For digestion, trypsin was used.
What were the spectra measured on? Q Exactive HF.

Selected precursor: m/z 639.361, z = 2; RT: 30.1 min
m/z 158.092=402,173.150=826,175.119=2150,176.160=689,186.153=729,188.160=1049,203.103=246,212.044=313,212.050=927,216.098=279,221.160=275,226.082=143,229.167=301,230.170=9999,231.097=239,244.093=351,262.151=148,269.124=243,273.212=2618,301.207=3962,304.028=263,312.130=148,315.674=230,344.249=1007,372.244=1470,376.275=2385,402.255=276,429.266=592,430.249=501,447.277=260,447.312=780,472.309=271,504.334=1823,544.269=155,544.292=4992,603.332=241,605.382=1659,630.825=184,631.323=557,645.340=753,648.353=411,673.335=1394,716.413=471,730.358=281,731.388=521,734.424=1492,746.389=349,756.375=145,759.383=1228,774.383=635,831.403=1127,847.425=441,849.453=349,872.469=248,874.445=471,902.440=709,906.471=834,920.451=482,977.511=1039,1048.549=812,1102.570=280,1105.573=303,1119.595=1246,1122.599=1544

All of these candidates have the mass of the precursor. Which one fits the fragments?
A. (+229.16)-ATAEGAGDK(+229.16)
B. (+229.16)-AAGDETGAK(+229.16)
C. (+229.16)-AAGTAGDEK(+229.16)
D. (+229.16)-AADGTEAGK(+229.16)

(+229.16)-AAGDETGAK(+229.16), choice B. Series b and y, matched ions: 5 for A, 16 for B, 8 for C and 11 for D.

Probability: 99%
Marked peaks: 203.10 int. ET-CO, 230.17 cleaved tag, 231.10 int. ET, 244.09 int. AGD, 273.21 a1, 301.21 b1, 344.25 a2, 372.24 b2, 376.28 y1, 429.27 b3, 447.31 y2, 504.33 y3, 544.29 b4, 605.38 y4, 645.34 a5, 673.34 b5, 716.41 y5-H2O, 734.42 y5, 746.39 a6, 756.38 b6-H2O, 774.38 b6, 831.40 b7, 849.45 y6, 874.45 a8, 902.44 b8, 906.47 y7, 977.51 y8
Probable second peptide in the scan: (+229.16)-AENSQLTER [z=2] - 175.12 y1, 430.25 b2, 631.32 b4, 759.38 b5, 847.43 y7, 872.47 b6